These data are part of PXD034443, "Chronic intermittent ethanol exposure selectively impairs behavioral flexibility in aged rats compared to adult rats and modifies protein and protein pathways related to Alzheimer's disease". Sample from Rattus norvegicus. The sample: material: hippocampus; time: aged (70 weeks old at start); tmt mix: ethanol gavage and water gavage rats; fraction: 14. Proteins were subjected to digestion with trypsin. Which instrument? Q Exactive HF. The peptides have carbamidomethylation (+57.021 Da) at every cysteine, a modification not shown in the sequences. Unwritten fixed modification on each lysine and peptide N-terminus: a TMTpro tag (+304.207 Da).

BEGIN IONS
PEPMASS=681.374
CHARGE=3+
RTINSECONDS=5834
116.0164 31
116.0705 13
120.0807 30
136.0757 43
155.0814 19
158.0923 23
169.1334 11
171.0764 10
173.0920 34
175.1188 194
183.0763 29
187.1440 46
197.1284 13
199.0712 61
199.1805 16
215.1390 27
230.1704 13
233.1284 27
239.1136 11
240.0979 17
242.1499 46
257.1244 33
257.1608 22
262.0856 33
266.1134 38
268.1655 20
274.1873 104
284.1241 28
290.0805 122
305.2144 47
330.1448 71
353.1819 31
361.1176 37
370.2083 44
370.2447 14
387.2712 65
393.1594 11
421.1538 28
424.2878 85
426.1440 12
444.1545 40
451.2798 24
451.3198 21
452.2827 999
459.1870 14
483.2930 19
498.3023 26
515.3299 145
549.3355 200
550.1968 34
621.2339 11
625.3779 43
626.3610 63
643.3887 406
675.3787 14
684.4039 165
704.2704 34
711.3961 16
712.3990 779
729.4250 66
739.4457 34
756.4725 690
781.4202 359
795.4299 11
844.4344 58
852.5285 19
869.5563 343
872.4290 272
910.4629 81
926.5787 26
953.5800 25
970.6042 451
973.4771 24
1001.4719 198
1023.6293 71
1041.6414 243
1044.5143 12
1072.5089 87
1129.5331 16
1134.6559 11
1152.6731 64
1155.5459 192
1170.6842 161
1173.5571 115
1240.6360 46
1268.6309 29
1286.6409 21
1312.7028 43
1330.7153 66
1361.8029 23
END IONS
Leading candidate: FPYCEATLLQQLVR
Reliability: 99%
Modifications: only the fixed ones; Chemical formula: C87[13C]7H149N21[15N]2O25S; Theoretical neutral mass: 2041.0991 Da; Explained intensity: 85%; From protein: Ankyrin repeat and MYND domain containing 2 (Ankmy2, A0ABK0LW01); Observed mass: 2041.100 Da; Order taken from the database: none
Assignments:
120.08,Imm-F
136.08,Imm-Y
155.08,internal AT-H2O
158.09,y1-NH3
173.09,internal AT
175.12,y1
187.14,internal TL-CO
197.13,internal TL-H2O
215.14,internal TL
242.15,internal LQ
257.12,internal QQ
257.16,y2-NH3
262.09,internal CE-CO
274.19,y2
290.08,internal CE
305.21,whole tag
361.12,internal CEA
370.21,internal LQQ
370.24,y3-NH3
387.27,y3
421.15,internal PYC
424.29,a1
452.28,b1
483.29,internal LLQQ
498.30,y4-NH3
515.33,y4
549.34,b2
550.20,internal PYCE
621.23,internal PYCEA
626.36,y5-NH3
643.39,y5
684.40,a3
712.40,b3
739.45,y6-NH3
756.47,y6
844.43,a4
852.53,y7-NH3
869.56,y7
872.43,b4
953.58,y8-NH3
970.60,y8
973.48,a5
1001.47,b5
1023.63,y9-H2O
1041.64,y9
1044.51,a6
1072.51,b6
1152.67,y10-H2O
1155.55,b7-H2O
1170.68,y10
1173.56,b7
1268.63,b8-H2O
1286.64,b8
1312.70,y11-H2O
1330.72,y11